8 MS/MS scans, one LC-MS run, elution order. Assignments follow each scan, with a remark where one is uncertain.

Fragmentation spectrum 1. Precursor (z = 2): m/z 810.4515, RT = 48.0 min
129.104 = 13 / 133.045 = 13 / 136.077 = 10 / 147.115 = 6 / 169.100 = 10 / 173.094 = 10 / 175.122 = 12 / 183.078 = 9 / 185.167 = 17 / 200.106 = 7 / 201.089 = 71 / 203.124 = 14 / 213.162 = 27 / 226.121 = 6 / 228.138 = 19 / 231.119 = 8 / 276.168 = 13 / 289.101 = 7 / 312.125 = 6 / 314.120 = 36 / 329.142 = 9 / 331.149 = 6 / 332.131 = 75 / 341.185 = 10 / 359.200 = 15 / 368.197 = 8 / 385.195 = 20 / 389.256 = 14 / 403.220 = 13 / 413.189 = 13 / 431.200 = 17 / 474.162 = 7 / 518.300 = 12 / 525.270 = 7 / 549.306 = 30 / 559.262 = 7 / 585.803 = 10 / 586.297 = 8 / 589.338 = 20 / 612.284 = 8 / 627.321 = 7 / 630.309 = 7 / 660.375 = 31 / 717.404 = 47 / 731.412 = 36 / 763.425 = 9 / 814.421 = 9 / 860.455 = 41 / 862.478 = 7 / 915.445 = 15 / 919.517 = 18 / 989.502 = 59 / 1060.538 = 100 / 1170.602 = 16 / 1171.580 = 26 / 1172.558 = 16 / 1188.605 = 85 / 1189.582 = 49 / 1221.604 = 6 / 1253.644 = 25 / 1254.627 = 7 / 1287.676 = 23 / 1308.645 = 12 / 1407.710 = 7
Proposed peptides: {"IVVSC(+57.02)AAGVTISSVEK": 0.60, "none of these": 0.40}
Measured neutral mass: 1618.888 Da
Peak annotations:
129.104 = 13 [y1-H2O] / 133.045 = 13 [Imm-C(cam)] / 136.077 = 10 [unassigned] / 147.115 = 6 [y1] / 169.100 = 10 [unassigned] / 173.094 = 10 [unassigned] / 175.122 = 12 [unassigned] / 183.078 = 9 [unassigned] / 185.167 = 17 [a2] / 200.106 = 7 [unassigned] / 201.089 = 71 [unassigned] / 203.124 = 14 [unassigned] / 213.162 = 27 [b2] / 226.121 = 6 [unassigned] / 228.138 = 19 [unassigned] / 231.119 = 8 [unassigned] / 276.168 = 13 [unassigned] / 289.101 = 7 [unassigned] / 312.125 = 6 [unassigned] / 314.120 = 36 [unassigned] / 329.142 = 9 [unassigned] / 331.149 = 6 [unassigned] / 332.131 = 75 [unassigned] / 341.185 = 10 [unassigned] / 359.200 = 15 [unassigned] / 368.197 = 8 [unassigned] / 385.195 = 20 [unassigned] / 389.256 = 14 [unassigned] / 403.220 = 13 [unassigned] / 413.189 = 13 [unassigned] / 431.200 = 17 [unassigned] / 474.162 = 7 [unassigned] / 518.300 = 12 [unassigned] / 525.270 = 7 [unassigned] / 549.306 = 30 [unassigned] / 559.262 = 7 [unassigned] / 585.803 = 10 [unassigned] / 586.297 = 8 [unassigned] / 589.338 = 20 [unassigned] / 612.284 = 8 [unassigned] / 627.321 = 7 [unassigned] / 630.309 = 7 [unassigned] / 660.375 = 31 [unassigned] / 717.404 = 47 [unassigned] / 731.412 = 36 [unassigned] / 763.425 = 9 [y7] / 814.421 = 9 [unassigned] / 860.455 = 41 [unassigned] / 862.478 = 7 [y8] / 915.445 = 15 [unassigned] / 919.517 = 18 [y9] / 989.502 = 59 [unassigned] / 1060.538 = 100 [unassigned] / 1170.602 = 16 [unassigned] / 1171.580 = 26 [unassigned] / 1172.558 = 16 [unassigned] / 1188.605 = 85 [unassigned] / 1189.582 = 49 [unassigned] / 1221.604 = 6 [y12] / 1253.644 = 25 [unassigned] / 1254.627 = 7 [unassigned] / 1287.676 = 23 [unassigned] / 1308.645 = 12 [y13] / 1407.710 = 7 [y14]

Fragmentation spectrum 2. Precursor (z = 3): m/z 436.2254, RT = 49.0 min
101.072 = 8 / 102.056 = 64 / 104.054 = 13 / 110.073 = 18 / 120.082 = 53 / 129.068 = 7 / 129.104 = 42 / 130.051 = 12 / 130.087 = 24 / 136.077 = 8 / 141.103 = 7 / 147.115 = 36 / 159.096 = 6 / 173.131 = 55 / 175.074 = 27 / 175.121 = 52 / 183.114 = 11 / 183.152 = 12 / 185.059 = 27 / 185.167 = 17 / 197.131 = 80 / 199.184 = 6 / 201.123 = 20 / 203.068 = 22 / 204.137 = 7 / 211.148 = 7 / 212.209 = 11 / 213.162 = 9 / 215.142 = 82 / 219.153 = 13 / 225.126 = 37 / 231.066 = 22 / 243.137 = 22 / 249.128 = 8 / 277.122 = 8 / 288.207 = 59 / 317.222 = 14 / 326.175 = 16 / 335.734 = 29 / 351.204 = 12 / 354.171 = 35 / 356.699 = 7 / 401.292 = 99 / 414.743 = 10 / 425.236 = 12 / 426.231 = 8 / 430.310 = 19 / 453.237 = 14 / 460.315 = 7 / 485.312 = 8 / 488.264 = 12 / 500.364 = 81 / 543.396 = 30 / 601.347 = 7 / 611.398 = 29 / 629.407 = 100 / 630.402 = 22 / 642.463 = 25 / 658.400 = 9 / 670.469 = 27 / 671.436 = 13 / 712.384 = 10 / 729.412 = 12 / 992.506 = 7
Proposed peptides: {"DSEFVQLHFGK": 0.99}
Modified residues: none
Matched intensity: 25%
Protein match: Electrogenic aspartate/glutamate antiporter SLC25A13, mitochondrial (SLC25A13, Q9UJS0)
Protein's organism: Homo sapiens
Measured neutral mass: 1305.654 Da
Peak annotations:
101.072 = 8 [Imm-Q] / 102.056 = 64 [Imm-E] / 104.054 = 13 [unassigned] / 110.073 = 18 [Imm-H] / 120.082 = 53 [Imm-F] / 129.068 = 7 [unassigned] / 129.104 = 42 [y1-H2O] / 130.051 = 12 [unassigned] / 130.087 = 24 [y1-NH3] / 136.077 = 8 [unassigned] / 141.103 = 7 [unassigned] / 147.115 = 36 [y1] / 159.096 = 6 [unassigned] / 173.131 = 55 [unassigned] / 175.074 = 27 [a2] / 175.121 = 52 [unassigned] / 183.114 = 11 [unassigned] / 183.152 = 12 [unassigned] / 185.059 = 27 [b2-H2O] / 185.167 = 17 [unassigned] / 197.131 = 80 [unassigned] / 199.184 = 6 [unassigned] / 201.123 = 20 [unassigned] / 203.068 = 22 [b2] / 204.137 = 7 [y2] / 211.148 = 7 [unassigned] / 212.209 = 11 [unassigned] / 213.162 = 9 [unassigned] / 215.142 = 82 [unassigned] / 219.153 = 13 [unassigned] / 225.126 = 37 [unassigned] / 231.066 = 22 [unassigned] / 243.137 = 22 [unassigned] / 249.128 = 8 [unassigned] / 277.122 = 8 [unassigned] / 288.207 = 59 [unassigned] / 317.222 = 14 [unassigned] / 326.175 = 16 [unassigned] / 335.734 = 29 [unassigned] / 351.204 = 12 [y3] / 354.171 = 35 [unassigned] / 356.699 = 7 [y6-NH3++] / 401.292 = 99 [unassigned] / 414.743 = 10 [y7++] / 425.236 = 12 [unassigned] / 426.231 = 8 [unassigned] / 430.310 = 19 [unassigned] / 453.237 = 14 [unassigned] / 460.315 = 7 [unassigned] / 485.312 = 8 [unassigned] / 488.264 = 12 [y4] / 500.364 = 81 [unassigned] / 543.396 = 30 [unassigned] / 601.347 = 7 [y5] / 611.398 = 29 [unassigned] / 629.407 = 100 [unassigned] / 630.402 = 22 [unassigned] / 642.463 = 25 [unassigned] / 658.400 = 9 [unassigned] / 670.469 = 27 [unassigned] / 671.436 = 13 [unassigned] / 712.384 = 10 [y6-NH3] / 729.412 = 12 [y6] / 992.506 = 7 [unassigned]

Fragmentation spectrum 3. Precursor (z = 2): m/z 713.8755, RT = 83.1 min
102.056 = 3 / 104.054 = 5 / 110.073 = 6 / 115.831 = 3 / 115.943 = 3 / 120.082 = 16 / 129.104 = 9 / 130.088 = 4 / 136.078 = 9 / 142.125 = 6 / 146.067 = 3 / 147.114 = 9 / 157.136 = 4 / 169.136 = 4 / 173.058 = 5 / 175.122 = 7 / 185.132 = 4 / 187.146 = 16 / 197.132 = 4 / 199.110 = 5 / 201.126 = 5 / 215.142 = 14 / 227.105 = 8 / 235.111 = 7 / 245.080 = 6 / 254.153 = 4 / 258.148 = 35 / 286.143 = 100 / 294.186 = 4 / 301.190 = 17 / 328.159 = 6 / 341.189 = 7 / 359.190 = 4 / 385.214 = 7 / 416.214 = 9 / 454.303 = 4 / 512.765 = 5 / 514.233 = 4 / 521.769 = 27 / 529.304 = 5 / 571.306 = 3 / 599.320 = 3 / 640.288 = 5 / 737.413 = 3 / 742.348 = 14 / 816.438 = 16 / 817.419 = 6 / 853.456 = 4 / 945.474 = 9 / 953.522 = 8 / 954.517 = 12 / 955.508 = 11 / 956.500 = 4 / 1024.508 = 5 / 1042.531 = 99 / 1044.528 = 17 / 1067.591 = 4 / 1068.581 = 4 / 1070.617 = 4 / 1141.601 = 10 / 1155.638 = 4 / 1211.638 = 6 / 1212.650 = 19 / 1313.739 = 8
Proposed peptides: {"DGIVPETWIDGPK": 0.99}
Modified residues: none
Matched intensity: 60%
Protein match: Large ribosomal subunit protein uL24m (MRPL24, Q96A35)
Protein's organism: Homo sapiens
Measured neutral mass: 1425.736 Da
Peak annotations:
102.056 = 3 [Imm-E] / 104.054 = 5 [unassigned] / 110.073 = 6 [unassigned] / 115.831 = 3 [unassigned] / 115.943 = 3 [unassigned] / 120.082 = 16 [unassigned] / 129.104 = 9 [y1-H2O] / 130.088 = 4 [y1-NH3] / 136.078 = 9 [unassigned] / 142.125 = 6 [unassigned] / 146.067 = 3 [unassigned] / 147.114 = 9 [y1] / 157.136 = 4 [unassigned] / 169.136 = 4 [internal VP-CO] / 173.058 = 5 [b2] / 175.122 = 7 [unassigned] / 185.132 = 4 [unassigned] / 187.146 = 16 [unassigned] / 197.132 = 4 [internal VP] / 199.110 = 5 [internal PE-CO] / 201.126 = 5 [unassigned] / 215.142 = 14 [unassigned] / 227.105 = 8 [internal PE] / 235.111 = 7 [unassigned] / 245.080 = 6 [unassigned] / 254.153 = 4 [unassigned] / 258.148 = 35 [a3] / 286.143 = 100 [b3] / 294.186 = 4 [unassigned] / 301.190 = 17 [y3] / 328.159 = 6 [unassigned] / 341.189 = 7 [unassigned] / 359.190 = 4 [unassigned] / 385.214 = 7 [b4] / 416.214 = 9 [y4] / 454.303 = 4 [unassigned] / 512.765 = 5 [y9-H2O++] / 514.233 = 4 [internal PETW] / 521.769 = 27 [y9++] / 529.304 = 5 [y5] / 571.306 = 3 [y10++] / 599.320 = 3 [unassigned] / 640.288 = 5 [unassigned] / 737.413 = 3 [unassigned] / 742.348 = 14 [internal PETWID] / 816.438 = 16 [y7] / 817.419 = 6 [unassigned] / 853.456 = 4 [unassigned] / 945.474 = 9 [y8] / 953.522 = 8 [unassigned] / 954.517 = 12 [unassigned] / 955.508 = 11 [unassigned] / 956.500 = 4 [unassigned] / 1024.508 = 5 [unassigned] / 1042.531 = 99 [y9] / 1044.528 = 17 [unassigned] / 1067.591 = 4 [unassigned] / 1068.581 = 4 [unassigned] / 1070.617 = 4 [unassigned] / 1141.601 = 10 [y10] / 1155.638 = 4 [unassigned] / 1211.638 = 6 [unassigned] / 1212.650 = 19 [unassigned] / 1313.739 = 8 [unassigned]

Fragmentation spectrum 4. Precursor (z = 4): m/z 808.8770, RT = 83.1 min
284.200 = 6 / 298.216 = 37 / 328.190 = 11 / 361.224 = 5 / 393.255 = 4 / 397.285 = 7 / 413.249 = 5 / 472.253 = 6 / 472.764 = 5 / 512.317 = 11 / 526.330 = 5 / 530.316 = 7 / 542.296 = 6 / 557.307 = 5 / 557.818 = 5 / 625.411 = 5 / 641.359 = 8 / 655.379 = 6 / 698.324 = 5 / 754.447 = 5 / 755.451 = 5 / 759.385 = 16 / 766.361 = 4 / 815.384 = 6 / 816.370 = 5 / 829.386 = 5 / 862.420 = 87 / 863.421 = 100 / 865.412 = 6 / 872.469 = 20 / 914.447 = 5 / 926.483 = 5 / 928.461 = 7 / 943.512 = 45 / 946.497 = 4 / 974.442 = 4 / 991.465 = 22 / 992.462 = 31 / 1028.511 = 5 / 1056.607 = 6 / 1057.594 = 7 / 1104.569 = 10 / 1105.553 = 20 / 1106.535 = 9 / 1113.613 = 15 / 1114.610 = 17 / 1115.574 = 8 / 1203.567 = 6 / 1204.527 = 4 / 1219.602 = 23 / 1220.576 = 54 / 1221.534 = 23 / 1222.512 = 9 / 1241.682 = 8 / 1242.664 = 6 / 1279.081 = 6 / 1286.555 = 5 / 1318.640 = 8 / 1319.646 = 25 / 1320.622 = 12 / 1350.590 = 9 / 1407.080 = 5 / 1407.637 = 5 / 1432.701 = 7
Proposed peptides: no peptide assigned
Measured neutral mass: 3231.479 Da

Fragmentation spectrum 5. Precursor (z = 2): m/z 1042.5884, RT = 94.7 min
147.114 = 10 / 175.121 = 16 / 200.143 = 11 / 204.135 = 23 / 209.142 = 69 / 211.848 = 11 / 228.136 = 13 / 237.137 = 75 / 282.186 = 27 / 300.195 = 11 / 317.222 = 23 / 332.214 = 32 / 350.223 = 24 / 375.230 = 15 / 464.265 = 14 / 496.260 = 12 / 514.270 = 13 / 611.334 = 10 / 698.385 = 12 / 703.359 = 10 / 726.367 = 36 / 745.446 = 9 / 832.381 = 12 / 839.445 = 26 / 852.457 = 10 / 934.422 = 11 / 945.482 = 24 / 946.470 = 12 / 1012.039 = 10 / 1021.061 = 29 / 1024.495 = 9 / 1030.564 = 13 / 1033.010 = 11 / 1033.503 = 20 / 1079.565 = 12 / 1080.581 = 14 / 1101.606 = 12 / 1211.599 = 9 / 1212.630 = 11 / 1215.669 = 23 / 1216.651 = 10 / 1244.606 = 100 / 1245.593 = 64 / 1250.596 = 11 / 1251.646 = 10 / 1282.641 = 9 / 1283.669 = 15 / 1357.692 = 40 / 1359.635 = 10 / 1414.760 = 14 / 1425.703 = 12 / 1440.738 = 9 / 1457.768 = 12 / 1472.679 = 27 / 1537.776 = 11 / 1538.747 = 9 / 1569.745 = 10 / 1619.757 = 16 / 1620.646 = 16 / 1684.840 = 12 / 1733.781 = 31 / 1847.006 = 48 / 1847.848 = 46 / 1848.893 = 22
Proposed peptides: {"IPAMTIAK(+43.01)NAGVEGSLIVEK": 0.40, "none of these": 0.60}
Measured neutral mass: 2083.162 Da
Peak annotations:
147.114 = 10 [y1] / 175.121 = 16 [unassigned] / 200.143 = 11 [unassigned] / 204.135 = 23 [unassigned] / 209.142 = 69 [unassigned] / 211.848 = 11 [unassigned] / 228.136 = 13 [unassigned] / 237.137 = 75 [unassigned] / 282.186 = 27 [b3] / 300.195 = 11 [unassigned] / 317.222 = 23 [unassigned] / 332.214 = 32 [unassigned] / 350.223 = 24 [unassigned] / 375.230 = 15 [y3] / 464.265 = 14 [unassigned] / 496.260 = 12 [b5-H2O] / 514.270 = 13 [b5] / 611.334 = 10 [unassigned] / 698.385 = 12 [b7] / 703.359 = 10 [unassigned] / 726.367 = 36 [unassigned] / 745.446 = 9 [y7] / 832.381 = 12 [unassigned] / 839.445 = 26 [unassigned] / 852.457 = 10 [b8-NH3] / 934.422 = 11 [unassigned] / 945.482 = 24 [unassigned] / 946.470 = 12 [unassigned] / 1012.039 = 10 [unassigned] / 1021.061 = 29 [unassigned] / 1024.495 = 9 [unassigned] / 1030.564 = 13 [y10] / 1033.010 = 11 [unassigned] / 1033.503 = 20 [unassigned] / 1079.565 = 12 [unassigned] / 1080.581 = 14 [unassigned] / 1101.606 = 12 [y11] / 1211.599 = 9 [unassigned] / 1212.630 = 11 [unassigned] / 1215.669 = 23 [y12] / 1216.651 = 10 [unassigned] / 1244.606 = 100 [unassigned] / 1245.593 = 64 [unassigned] / 1250.596 = 11 [unassigned] / 1251.646 = 10 [unassigned] / 1282.641 = 9 [unassigned] / 1283.669 = 15 [unassigned] / 1357.692 = 40 [unassigned] / 1359.635 = 10 [unassigned] / 1414.760 = 14 [unassigned] / 1425.703 = 12 [unassigned] / 1440.738 = 9 [unassigned] / 1457.768 = 12 [y14] / 1472.679 = 27 [unassigned] / 1537.776 = 11 [unassigned] / 1538.747 = 9 [unassigned] / 1569.745 = 10 [unassigned] / 1619.757 = 16 [unassigned] / 1620.646 = 16 [unassigned] / 1684.840 = 12 [unassigned] / 1733.781 = 31 [unassigned] / 1847.006 = 48 [unassigned] / 1847.848 = 46 [unassigned] / 1848.893 = 22 [unassigned]

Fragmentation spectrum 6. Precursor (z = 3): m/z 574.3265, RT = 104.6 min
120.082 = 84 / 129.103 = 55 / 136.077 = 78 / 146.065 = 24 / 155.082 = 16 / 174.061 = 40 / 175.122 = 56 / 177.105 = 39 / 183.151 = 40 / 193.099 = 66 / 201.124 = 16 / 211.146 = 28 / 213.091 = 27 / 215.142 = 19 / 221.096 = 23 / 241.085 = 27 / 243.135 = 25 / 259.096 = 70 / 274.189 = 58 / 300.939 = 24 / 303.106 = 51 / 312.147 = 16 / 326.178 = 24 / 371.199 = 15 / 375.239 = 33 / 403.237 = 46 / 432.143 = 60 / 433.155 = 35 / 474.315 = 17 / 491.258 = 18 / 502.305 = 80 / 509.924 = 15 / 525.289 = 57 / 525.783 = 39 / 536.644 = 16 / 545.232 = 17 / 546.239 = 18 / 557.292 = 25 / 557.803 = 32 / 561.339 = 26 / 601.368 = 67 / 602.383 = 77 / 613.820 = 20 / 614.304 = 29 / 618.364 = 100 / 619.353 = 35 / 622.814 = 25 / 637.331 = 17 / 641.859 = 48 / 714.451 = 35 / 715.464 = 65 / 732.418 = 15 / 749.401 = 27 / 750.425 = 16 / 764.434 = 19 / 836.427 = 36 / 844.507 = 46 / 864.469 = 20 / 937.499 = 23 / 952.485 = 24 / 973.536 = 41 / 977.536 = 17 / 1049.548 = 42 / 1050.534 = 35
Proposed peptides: {"LPDIPAHLNIFSEVR": 0.99}
Modified residues: none
Matched intensity: 21%
Protein match: Mediator of RNA polymerase II transcription subunit 14 (MED14, O60244)
Protein's organism: Homo sapiens
Measured neutral mass: 1719.958 Da
Peak annotations:
120.082 = 84 [Imm-F] / 129.103 = 55 [unassigned] / 136.077 = 78 [unassigned] / 146.065 = 24 [unassigned] / 155.082 = 16 [unassigned] / 174.061 = 40 [unassigned] / 175.122 = 56 [y1] / 177.105 = 39 [unassigned] / 183.151 = 40 [a2] / 193.099 = 66 [unassigned] / 201.124 = 16 [unassigned] / 211.146 = 28 [b2] / 213.091 = 27 [unassigned] / 215.142 = 19 [unassigned] / 221.096 = 23 [unassigned] / 241.085 = 27 [unassigned] / 243.135 = 25 [unassigned] / 259.096 = 70 [unassigned] / 274.189 = 58 [y2] / 300.939 = 24 [unassigned] / 303.106 = 51 [unassigned] / 312.147 = 16 [unassigned] / 326.178 = 24 [b3] / 371.199 = 15 [unassigned] / 375.239 = 33 [unassigned] / 403.237 = 46 [y3] / 432.143 = 60 [unassigned] / 433.155 = 35 [unassigned] / 474.315 = 17 [unassigned] / 491.258 = 18 [unassigned] / 502.305 = 80 [unassigned] / 509.924 = 15 [unassigned] / 525.289 = 57 [unassigned] / 525.783 = 39 [unassigned] / 536.644 = 16 [unassigned] / 545.232 = 17 [unassigned] / 546.239 = 18 [unassigned] / 557.292 = 25 [unassigned] / 557.803 = 32 [y9++] / 561.339 = 26 [unassigned] / 601.368 = 67 [unassigned] / 602.383 = 77 [unassigned] / 613.820 = 20 [unassigned] / 614.304 = 29 [unassigned] / 618.364 = 100 [unassigned] / 619.353 = 35 [unassigned] / 622.814 = 25 [unassigned] / 637.331 = 17 [y5] / 641.859 = 48 [y11++] / 714.451 = 35 [unassigned] / 715.464 = 65 [unassigned] / 732.418 = 15 [y6-H2O] / 749.401 = 27 [unassigned] / 750.425 = 16 [y6] / 764.434 = 19 [unassigned] / 836.427 = 36 [unassigned] / 844.507 = 46 [unassigned] / 864.469 = 20 [y7] / 937.499 = 23 [unassigned] / 952.485 = 24 [unassigned] / 973.536 = 41 [unassigned] / 977.536 = 17 [y8] / 1049.548 = 42 [unassigned] / 1050.534 = 35 [unassigned]

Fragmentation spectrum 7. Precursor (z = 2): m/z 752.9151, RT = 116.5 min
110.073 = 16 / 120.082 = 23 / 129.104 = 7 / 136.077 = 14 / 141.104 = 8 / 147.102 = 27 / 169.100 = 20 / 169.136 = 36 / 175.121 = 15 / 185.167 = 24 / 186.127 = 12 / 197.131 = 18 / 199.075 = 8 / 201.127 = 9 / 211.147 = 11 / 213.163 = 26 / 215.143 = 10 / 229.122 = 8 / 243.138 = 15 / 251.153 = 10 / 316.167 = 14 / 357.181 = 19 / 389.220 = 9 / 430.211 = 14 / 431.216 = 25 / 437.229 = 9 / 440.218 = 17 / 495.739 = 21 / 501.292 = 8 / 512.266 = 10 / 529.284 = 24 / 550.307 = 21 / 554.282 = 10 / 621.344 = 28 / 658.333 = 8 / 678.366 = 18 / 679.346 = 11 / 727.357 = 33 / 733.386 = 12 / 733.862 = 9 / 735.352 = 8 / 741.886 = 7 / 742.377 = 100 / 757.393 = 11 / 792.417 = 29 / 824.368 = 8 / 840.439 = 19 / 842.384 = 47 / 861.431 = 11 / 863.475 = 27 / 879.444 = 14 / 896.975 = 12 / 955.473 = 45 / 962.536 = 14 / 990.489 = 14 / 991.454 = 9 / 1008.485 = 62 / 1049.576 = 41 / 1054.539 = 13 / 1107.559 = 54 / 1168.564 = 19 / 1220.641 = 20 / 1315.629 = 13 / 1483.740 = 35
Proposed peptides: {"LENVSVALEFLDR": 0.99}
Modified residues: none
Matched intensity: 18%
Measured neutral mass: 1503.816 Da
Peak annotations:
110.073 = 16 [unassigned] / 120.082 = 23 [Imm-F] / 129.104 = 7 [unassigned] / 136.077 = 14 [unassigned] / 141.104 = 8 [unassigned] / 147.102 = 27 [unassigned] / 169.100 = 20 [unassigned] / 169.136 = 36 [unassigned] / 175.121 = 15 [y1] / 185.167 = 24 [unassigned] / 186.127 = 12 [unassigned] / 197.131 = 18 [unassigned] / 199.075 = 8 [unassigned] / 201.127 = 9 [unassigned] / 211.147 = 11 [unassigned] / 213.163 = 26 [unassigned] / 215.143 = 10 [a2] / 229.122 = 8 [unassigned] / 243.138 = 15 [b2] / 251.153 = 10 [unassigned] / 316.167 = 14 [unassigned] / 357.181 = 19 [b3] / 389.220 = 9 [unassigned] / 430.211 = 14 [unassigned] / 431.216 = 25 [unassigned] / 437.229 = 9 [unassigned] / 440.218 = 17 [unassigned] / 495.739 = 21 [unassigned] / 501.292 = 8 [unassigned] / 512.266 = 10 [unassigned] / 529.284 = 24 [unassigned] / 550.307 = 21 [y4] / 554.282 = 10 [unassigned] / 621.344 = 28 [unassigned] / 658.333 = 8 [unassigned] / 678.366 = 18 [unassigned] / 679.346 = 11 [y5] / 727.357 = 33 [unassigned] / 733.386 = 12 [unassigned] / 733.862 = 9 [unassigned] / 735.352 = 8 [unassigned] / 741.886 = 7 [unassigned] / 742.377 = 100 [unassigned] / 757.393 = 11 [unassigned] / 792.417 = 29 [y6] / 824.368 = 8 [unassigned] / 840.439 = 19 [unassigned] / 842.384 = 47 [unassigned] / 861.431 = 11 [unassigned] / 863.475 = 27 [y7] / 879.444 = 14 [unassigned] / 896.975 = 12 [unassigned] / 955.473 = 45 [unassigned] / 962.536 = 14 [y8] / 990.489 = 14 [unassigned] / 991.454 = 9 [unassigned] / 1008.485 = 62 [unassigned] / 1049.576 = 41 [y9] / 1054.539 = 13 [unassigned] / 1107.559 = 54 [unassigned] / 1168.564 = 19 [unassigned] / 1220.641 = 20 [unassigned] / 1315.629 = 13 [unassigned] / 1483.740 = 35 [unassigned]

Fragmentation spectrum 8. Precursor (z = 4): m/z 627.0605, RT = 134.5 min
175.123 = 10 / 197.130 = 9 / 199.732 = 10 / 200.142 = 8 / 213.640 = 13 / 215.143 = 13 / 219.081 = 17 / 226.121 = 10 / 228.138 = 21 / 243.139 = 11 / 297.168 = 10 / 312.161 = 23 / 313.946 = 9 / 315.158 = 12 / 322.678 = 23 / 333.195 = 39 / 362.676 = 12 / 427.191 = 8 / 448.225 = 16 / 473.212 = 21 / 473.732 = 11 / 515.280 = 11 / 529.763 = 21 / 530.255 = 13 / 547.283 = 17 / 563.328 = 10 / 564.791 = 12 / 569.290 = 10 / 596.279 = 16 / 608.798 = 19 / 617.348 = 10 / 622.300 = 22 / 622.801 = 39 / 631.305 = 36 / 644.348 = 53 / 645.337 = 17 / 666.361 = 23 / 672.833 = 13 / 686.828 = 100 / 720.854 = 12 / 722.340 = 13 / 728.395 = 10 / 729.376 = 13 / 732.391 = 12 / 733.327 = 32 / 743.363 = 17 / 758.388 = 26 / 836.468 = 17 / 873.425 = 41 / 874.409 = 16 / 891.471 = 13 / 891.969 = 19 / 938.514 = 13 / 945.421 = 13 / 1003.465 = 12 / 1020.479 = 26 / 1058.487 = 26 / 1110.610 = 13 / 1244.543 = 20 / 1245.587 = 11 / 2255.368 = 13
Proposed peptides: {"DTEHLHPDLWQIFDNPVDWK": 0.99}
Modified residues: none
Matched intensity: 56%
Protein match: Multifunctional procollagen lysine hydroxylase and glycosyltransferase LH3 (PLOD3, O60568)
Protein's organism: Homo sapiens
Measured neutral mass: 2504.213 Da
Peak annotations:
175.123 = 10 [unassigned] / 197.130 = 9 [internal PV] / 199.732 = 10 [unassigned] / 200.142 = 8 [unassigned] / 213.640 = 13 [unassigned] / 215.143 = 13 [unassigned] / 219.081 = 17 [unassigned] / 226.121 = 10 [unassigned] / 228.138 = 21 [unassigned] / 243.139 = 11 [unassigned] / 297.168 = 10 [unassigned] / 312.161 = 23 [unassigned] / 313.946 = 9 [unassigned] / 315.158 = 12 [unassigned] / 322.678 = 23 [y5++] / 333.195 = 39 [y2] / 362.676 = 12 [unassigned] / 427.191 = 8 [unassigned] / 448.225 = 16 [y3] / 473.212 = 21 [b8++] / 473.732 = 11 [unassigned] / 515.280 = 11 [unassigned] / 529.763 = 21 [b9++] / 530.255 = 13 [y4-NH3] / 547.283 = 17 [y4] / 563.328 = 10 [unassigned] / 564.791 = 12 [unassigned] / 569.290 = 10 [unassigned] / 596.279 = 16 [b5] / 608.798 = 19 [unassigned] / 617.348 = 10 [unassigned] / 622.300 = 22 [y10-H2O++] / 622.801 = 39 [precursor-NH3++++] / 631.305 = 36 [y10++] / 644.348 = 53 [y5] / 645.337 = 17 [unassigned] / 666.361 = 23 [unassigned] / 672.833 = 13 [unassigned] / 686.828 = 100 [b11++] / 720.854 = 12 [unassigned] / 722.340 = 13 [unassigned] / 728.395 = 10 [unassigned] / 729.376 = 13 [unassigned] / 732.391 = 12 [unassigned] / 733.327 = 32 [b6] / 743.363 = 17 [b12++] / 758.388 = 26 [y6] / 836.468 = 17 [unassigned] / 873.425 = 41 [y7] / 874.409 = 16 [b14++] / 891.471 = 13 [unassigned] / 891.969 = 19 [unassigned] / 938.514 = 13 [unassigned] / 945.421 = 13 [b8] / 1003.465 = 12 [y8-NH3] / 1020.479 = 26 [y8] / 1058.487 = 26 [b9] / 1110.610 = 13 [unassigned] / 1244.543 = 20 [unassigned] / 1245.587 = 11 [unassigned] / 2255.368 = 13 [unassigned]

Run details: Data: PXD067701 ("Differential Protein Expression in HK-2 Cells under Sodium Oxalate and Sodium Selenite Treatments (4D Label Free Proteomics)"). Biological source: Homo sapiens. Human proximal tubular HK-2 cells were exposed to sodium oxalate (with sodium selenite also studied) to investigate oxalate-induced injury and ferroptosis by label-free proteomics. These runs hold untreated HK-2 cells and sodium oxalate-treated cells, three replicates each. Conditions of this sample: strain: HK-2; material: cells. Proteolytic enzyme: trypsin. These are HCD spectra acquired on Q Exactive.